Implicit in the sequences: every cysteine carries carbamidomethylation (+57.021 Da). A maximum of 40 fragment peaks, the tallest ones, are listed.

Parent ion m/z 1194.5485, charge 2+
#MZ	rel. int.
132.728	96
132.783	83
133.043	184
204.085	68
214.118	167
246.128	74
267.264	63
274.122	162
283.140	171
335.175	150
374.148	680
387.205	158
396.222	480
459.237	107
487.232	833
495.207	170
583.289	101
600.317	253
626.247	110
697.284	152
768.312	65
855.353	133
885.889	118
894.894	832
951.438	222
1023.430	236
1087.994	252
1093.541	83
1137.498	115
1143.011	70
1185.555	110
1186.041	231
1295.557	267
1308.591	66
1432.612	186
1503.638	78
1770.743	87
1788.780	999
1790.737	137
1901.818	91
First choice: NVCIIPTSAHGTNPASAAMCGMK, probability 99%
Mods: only the fixed ones | Formula: C97H162N30O32S4 | Calculated monoisotopic mass: 2387.0854 Da | Precursor mass error: -1.2 ppm | Matched intensity: 86% | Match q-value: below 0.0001 | Protein's organism: Marchantia polymorpha | Residues the ladder does not order: N1-V2, P6-S8, G11-T12, P14-A15, G21-K23
Marked peaks: y18 at 1788.780, b4 at 487.232, y18 2+ at 894.894, b3 at 374.148, y13 at 1295.557, b5 at 600.317, y21 2+ at 1087.994, y10 at 1023.430, p-NH3 2+ at 1186.041, y19 2+ at 951.438, y14 at 1432.612, imm. C(cam) at 133.043, int. NPA at 283.140, y4 at 495.207, b2 at 214.118, int. CI at 274.122, int. CII at 387.205, y6 at 697.284, y3 at 335.175, y8 at 855.353, y18-H2O 2+ at 885.889, y11 at 1137.498, p-H2O 2+ at 1185.555, y5 at 626.247, a4 at 459.237, b5-NH3 at 583.289, b10 at 1093.541, y15 at 1503.638, int. CI-CO at 246.128, y7 at 768.312

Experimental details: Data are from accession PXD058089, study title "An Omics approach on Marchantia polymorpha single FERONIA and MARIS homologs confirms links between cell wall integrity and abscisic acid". The specimen is from Marchantia polymorpha. Digestion protease: trypsin. Mass spectrometer: Q Exactive Plus. Fragmentation method: HCD.